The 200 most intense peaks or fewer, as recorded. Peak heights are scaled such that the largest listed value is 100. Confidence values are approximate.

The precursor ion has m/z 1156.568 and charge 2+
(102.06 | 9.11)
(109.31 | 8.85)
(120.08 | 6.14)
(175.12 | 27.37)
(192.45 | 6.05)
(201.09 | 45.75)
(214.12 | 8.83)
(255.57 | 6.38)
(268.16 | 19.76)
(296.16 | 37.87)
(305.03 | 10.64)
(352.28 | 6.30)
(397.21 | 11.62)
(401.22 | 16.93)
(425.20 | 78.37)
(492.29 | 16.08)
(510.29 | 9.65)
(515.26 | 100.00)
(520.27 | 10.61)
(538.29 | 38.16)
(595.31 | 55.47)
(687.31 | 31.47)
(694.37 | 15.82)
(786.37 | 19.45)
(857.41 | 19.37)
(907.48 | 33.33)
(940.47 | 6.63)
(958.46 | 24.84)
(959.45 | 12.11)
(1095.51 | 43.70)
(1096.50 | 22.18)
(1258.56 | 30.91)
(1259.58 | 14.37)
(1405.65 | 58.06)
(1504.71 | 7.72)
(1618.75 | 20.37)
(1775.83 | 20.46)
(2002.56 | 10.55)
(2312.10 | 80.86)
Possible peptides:
- [-17.0265]-QLAEIGVNVFYHTAVGDNPER - confident
Mods: cyclisation to pyroglutamate on the N-terminus
Formula: C103H154N28O33
Calculated monoisotopic mass: 2311.1233 Da
Explained intensity: 78%
Cleavages seen: 16 of 20
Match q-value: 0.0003
Taxon: Bacillus subtilis
Observed mass: 2311.121 Da
Stretches of unproven order: Q1-A3, G16-D17, P19-E20
Marked peaks: 102.06 Imm-E, 120.08 Imm-F, 175.12 y1+, 201.09 int. AE, 214.12 int. VN, 268.16 a3+, 296.16 b3+, 397.21 a4+, 401.22 y3+, 425.20 b4+, 510.29 a5+, 515.26 y4+, 520.27 b5-H2O+, 538.29 b5+, 595.31 b6+, 687.31 y6+, 694.37 b7+, 786.37 y7+, 857.41 y8+, 907.48 b9+, 958.46 y9+, 1095.51 y10+, 1258.56 y11+, 1405.65 y12+, 1504.71 y13+, 1618.75 y14+

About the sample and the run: The sample derives from Bacillus subtilis subsp. subtilis str. 168. Sample conditions: strain: 168. Proteolysis was carried out with trypsin. Instrument for these spectra: Q Exactive.